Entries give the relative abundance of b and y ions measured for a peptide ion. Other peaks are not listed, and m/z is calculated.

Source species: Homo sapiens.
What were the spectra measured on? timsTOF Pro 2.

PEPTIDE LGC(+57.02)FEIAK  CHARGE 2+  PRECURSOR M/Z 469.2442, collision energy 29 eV
331.143 39 b3
331.234 78 y3
460.277 40 y4
607.254 48 b5
607.345 61 y5
767.376 29 y6
824.397 100 y7

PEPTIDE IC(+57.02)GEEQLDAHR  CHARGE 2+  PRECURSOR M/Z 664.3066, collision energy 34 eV
274.122 28 b2
312.178 38 y2
331.143 11 b3
383.215 65 y3
460.186 28 b4
498.242 54 y4
589.229 10 b5
611.326 100 y5
717.287 6 b6
739.385 90 y6
830.371 17 b7
868.427 58 y7
945.398 10 b8
997.470 37 y8
1054.491 41 y9
1153.494 15 b10
1214.522 23 y10

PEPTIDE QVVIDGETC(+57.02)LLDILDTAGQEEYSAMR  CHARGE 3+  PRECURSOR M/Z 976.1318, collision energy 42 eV
306.159 59 y2
327.203 32 b3
377.197 38 y3
440.287 18 b4
464.229 100 y4
555.314 14 b5
621.775 66 y11^2
627.292 39 y5
741.378 80 b7
756.334 15 y6
885.377 31 y7
1002.456 50 b9
1070.457 58 y9
1115.540 32 b10
1242.542 14 y11
1343.651 34 b12
1357.569 16 y12
1399.665 30 y25^2
1470.653 14 y13

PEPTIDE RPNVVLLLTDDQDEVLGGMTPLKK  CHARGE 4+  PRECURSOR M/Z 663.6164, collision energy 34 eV
275.208 100 y2
388.292 34 y3
396.758 55 b7^2
416.241 12 y8^2
467.272 26 b4
485.345 47 y4
566.341 69 b5
586.392 47 y5
679.425 93 b6
708.382 49 y13^2
717.433 13 y6
765.895 67 y14^2
774.454 32 y7
792.509 95 b7
831.476 29 y8
930.475 65 y17^2
944.560 91 y9
1043.559 25 y19^2
1043.628 62 y10
1121.668 14 b10
1287.698 14 y12

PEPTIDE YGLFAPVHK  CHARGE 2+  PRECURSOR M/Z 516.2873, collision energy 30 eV
284.172 39 y2
334.176 19 b3
480.293 100 y4
551.330 82 y5
552.282 16 b5
698.398 30 y6
811.482 8 y7
868.504 29 y8

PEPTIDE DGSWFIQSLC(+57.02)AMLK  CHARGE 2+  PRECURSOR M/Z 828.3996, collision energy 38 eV
260.088 17 b3
260.197 10 y2
391.237 4 y3
446.167 22 b4
462.274 54 y4
593.235 52 b5
622.305 40 y5
706.320 9 b6
735.389 15 y6
822.421 44 y7
834.378 4 b7
921.410 31 b8
950.480 100 y8
1063.564 58 y9
1210.632 31 y10
1265.562 4 b11
1396.712 13 y11

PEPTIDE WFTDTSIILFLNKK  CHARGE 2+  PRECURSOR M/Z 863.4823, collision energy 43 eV
275.208 32 y2
334.155 75 b2
389.251 85 y3
435.203 61 b3
502.335 82 y4
550.230 24 b4
649.403 100 y5
651.277 33 b5
738.309 32 b6
762.487 47 y6
851.393 28 b7
875.571 83 y7
964.477 15 b8
988.655 63 y8
1075.687 49 y9
1077.562 12 b9
1176.735 52 y10
1224.630 26 b10
1291.762 51 y11
1392.810 59 y12
1539.878 5 y13